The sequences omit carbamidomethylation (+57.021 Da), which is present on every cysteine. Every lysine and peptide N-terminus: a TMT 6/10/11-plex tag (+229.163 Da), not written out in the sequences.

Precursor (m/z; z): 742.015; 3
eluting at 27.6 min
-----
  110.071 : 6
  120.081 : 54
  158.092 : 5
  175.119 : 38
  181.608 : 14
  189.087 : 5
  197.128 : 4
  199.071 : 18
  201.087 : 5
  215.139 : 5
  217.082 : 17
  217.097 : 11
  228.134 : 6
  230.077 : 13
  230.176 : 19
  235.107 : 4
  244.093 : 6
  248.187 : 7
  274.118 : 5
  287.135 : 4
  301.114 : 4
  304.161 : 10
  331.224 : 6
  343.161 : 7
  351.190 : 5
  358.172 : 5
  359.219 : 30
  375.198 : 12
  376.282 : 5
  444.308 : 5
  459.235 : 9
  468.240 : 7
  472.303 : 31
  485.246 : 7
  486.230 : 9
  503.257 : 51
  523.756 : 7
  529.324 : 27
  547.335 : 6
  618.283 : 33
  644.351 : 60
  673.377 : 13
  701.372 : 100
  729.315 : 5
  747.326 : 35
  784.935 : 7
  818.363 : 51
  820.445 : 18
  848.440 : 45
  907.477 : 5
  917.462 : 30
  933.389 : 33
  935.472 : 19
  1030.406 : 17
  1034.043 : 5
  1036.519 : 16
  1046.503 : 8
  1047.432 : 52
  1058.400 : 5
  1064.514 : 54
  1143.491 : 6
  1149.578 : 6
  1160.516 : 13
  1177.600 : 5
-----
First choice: EIGN[Deamidated]GFSELNDAEDQAER
Confidence: 0.99
Modified residues: deamidation on N4
Calculated mass: 2223.0130 Da
Matched intensity: 79%
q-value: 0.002
From protein: Lysine--tRNA ligase, heat inducible (lysU, P0A8N6)
Residues: 422-439
Protein's organism: Escherichia coli
Neutral mass: 2223.023 Da
Matched peaks: 175.119 (y1+) | 304.161 (y2+) | 375.198 (y3+) | 503.257 (y4+) | 618.283 (y5+) | 747.326 (y6+) | 818.363 (y7+) | 933.389 (y8+) | 1047.432 (y9+) | 1160.516 (y10+) | 644.351 (b4+) | 701.372 (b5+) | 848.440 (b6+) | 935.472 (b7+) | 1064.514 (b8+) | 1177.600 (b9+) | 158.092 (y1-NH3+) | 287.135 (y2-NH3+) | 358.172 (y3-NH3+) | 485.246 (y4-H2O+) | 486.230 (y4-NH3+) | 729.315 (y6-H2O+) | 1030.406 (y9-NH3+) | 1143.491 (y10-NH3+) | 917.462 (b7-H2O+) | 1046.503 (b8-H2O+) | 820.445 (a6+) | 907.477 (a7+) | 1036.519 (a8+) | 189.087 (internal SE-CO) | 199.071 (internal SE-H2O) | 201.087 (internal AE) | 217.082 (internal SE) | 217.097 (internal FS-H2O) | 228.134 (internal LN) | 230.077 (internal ND) | 235.107 (internal FS) | 244.093 (internal DQ) | 301.114 (internal NDA) | 343.161 (internal LND) | 120.081 (F immonium)

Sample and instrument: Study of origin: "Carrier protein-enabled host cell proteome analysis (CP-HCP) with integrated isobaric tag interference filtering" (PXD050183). The sample was sourced from Escherichia coli. Experimental condition: strain: DH5-alpha; material: cell lysate digest; medium: LB broth. Protease: trypsin. Instrument and fragmentation method: Orbitrap Fusion, HCD.